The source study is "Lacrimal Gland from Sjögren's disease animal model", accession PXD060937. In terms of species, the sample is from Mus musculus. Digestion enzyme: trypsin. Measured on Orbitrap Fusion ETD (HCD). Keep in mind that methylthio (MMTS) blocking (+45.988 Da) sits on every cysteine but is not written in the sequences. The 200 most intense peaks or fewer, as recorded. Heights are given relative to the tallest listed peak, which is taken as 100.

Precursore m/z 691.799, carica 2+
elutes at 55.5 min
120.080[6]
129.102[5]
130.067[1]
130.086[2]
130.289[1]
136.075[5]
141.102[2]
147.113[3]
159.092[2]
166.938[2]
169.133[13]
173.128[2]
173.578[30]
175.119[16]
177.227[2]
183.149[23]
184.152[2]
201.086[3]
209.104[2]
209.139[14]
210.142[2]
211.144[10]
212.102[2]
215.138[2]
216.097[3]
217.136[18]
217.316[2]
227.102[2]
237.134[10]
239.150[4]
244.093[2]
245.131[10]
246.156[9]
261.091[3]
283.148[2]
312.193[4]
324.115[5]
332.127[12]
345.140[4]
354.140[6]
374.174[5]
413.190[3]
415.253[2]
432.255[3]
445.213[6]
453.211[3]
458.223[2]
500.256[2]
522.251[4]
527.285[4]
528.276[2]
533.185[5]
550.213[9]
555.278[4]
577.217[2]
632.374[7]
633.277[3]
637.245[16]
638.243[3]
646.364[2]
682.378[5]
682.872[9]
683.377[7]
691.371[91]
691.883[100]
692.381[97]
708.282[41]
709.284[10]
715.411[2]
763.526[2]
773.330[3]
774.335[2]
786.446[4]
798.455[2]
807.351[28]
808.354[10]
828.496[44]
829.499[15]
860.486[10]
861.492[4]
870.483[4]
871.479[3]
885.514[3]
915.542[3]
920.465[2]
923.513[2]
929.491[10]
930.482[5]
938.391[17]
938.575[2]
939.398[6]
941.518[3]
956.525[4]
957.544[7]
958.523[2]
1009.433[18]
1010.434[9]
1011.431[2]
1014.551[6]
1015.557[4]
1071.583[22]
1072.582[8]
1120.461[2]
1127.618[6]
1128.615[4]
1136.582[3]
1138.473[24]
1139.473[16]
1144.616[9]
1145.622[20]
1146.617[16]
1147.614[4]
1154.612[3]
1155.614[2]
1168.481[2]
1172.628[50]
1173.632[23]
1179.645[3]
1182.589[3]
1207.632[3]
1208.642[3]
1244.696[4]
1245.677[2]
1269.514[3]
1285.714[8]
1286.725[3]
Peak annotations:
- y1+, 175.119
- y2+, 324.115
- y4+, 550.213
- y5+, 637.245
- y6+, 708.282
- y7+, 807.351
- y8+, 938.391
- y9+, 1009.433
- y10+, 1138.473
- y11+, 1269.514
- b2+, 245.131
- b3+, 374.174
- b4+, 445.213
- y4-NH3+, 533.185
- y10-H2O+, 1120.461
- a2+, 217.136
- int MEA, 332.127
- y5+ isotope, 638.243
- y6+ isotope, 709.284
- y7+ isotope, 808.354
- y8+ isotope, 939.398
- y9+ isotope, 1010.434
- y9+ 2nd isotope, 1011.431
- y10+ isotope, 1139.473
Leading candidate: IMEAMVASPECR
Posterior probability: 0.99
Modified residues: only the fixed ones; Elemental formula: C55H95N15O18S4; Share of listed intensity explained: 25%
Apparently also in the isolation window: HVGMAVAGLLADAR (2+), giving b2+ 237.134, y2+ 246.156, y7+ 715.411, y8+ 786.446, y9+ 885.514, y12+ 1144.616